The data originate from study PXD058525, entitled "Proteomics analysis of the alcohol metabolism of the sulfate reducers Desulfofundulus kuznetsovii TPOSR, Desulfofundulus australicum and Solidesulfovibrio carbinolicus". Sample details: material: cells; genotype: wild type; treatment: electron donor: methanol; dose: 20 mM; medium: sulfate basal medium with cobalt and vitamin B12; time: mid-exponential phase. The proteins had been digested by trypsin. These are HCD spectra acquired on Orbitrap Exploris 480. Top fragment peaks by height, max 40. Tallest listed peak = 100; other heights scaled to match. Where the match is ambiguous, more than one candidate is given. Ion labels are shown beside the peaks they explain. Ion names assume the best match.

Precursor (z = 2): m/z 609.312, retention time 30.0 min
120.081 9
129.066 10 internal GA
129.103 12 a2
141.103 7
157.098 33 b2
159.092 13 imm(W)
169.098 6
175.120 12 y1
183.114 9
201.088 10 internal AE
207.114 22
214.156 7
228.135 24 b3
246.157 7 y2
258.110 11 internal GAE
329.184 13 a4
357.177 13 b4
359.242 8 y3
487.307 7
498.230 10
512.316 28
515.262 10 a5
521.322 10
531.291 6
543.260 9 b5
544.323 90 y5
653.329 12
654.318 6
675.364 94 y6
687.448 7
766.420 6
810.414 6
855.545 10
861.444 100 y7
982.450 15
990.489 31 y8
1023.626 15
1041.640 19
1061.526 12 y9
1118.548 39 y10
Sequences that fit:
- VGAEWMGQLAR: very high
Mods: none
Chemical formula: C53H84N16O15S
Explained intensity: 72%
Backbone bonds with an ion: 9 of 10
Observed mass: 1216.609 Da